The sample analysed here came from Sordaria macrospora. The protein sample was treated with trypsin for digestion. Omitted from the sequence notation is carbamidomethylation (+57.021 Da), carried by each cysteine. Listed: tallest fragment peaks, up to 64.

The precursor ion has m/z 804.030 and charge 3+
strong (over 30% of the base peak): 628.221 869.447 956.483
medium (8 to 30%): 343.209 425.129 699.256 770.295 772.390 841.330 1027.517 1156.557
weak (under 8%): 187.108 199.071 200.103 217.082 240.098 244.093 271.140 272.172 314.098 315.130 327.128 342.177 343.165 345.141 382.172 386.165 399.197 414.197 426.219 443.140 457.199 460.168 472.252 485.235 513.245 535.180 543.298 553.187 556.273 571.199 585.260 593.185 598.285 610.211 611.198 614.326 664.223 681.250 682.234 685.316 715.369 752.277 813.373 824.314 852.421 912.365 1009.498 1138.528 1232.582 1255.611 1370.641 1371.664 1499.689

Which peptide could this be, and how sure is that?
1. [Gln->pyro-Glu]-QDSEQGAAAAGADVEASPGTAAEAPR [firm]

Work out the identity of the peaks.
199.071 -> a2, 200.103 -> int GAA, 217.082 -> int SE, 244.093 -> int GAD, 271.140 -> int GAAA, 272.172 -> y2, 314.098 -> b3, 315.130 -> int EQG, 327.128 -> int SEQ-H2O, 343.209 -> y3, 345.141 -> int SEQ, 386.165 -> int EQGA, 425.129 -> b4-H2O, 426.219 -> y9-H2O++, 443.140 -> b4, 460.168 -> int DSEQ, 472.252 -> y4, 553.187 -> b5-H2O, 571.199 -> b5, 610.211 -> b6-H2O, 611.198 -> b6-NH3, 614.326 -> y6, 628.221 -> b6, 681.250 -> b7-H2O, 682.234 -> b7-NH3, 699.256 -> b7, 715.369 -> y7, 752.277 -> b8-H2O, 770.295 -> b8, 772.390 -> y8, 824.314 -> b9-NH3, 841.330 -> b9, 852.421 -> y9-NH3, 869.447 -> y9, 912.365 -> b10, 956.483 -> y10, 1009.498 -> y11-H2O, 1027.517 -> y11, 1156.557 -> y12, 1370.641 -> y14

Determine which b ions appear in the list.
b3, b4, b5, b6, b7, b8, b9 and b10.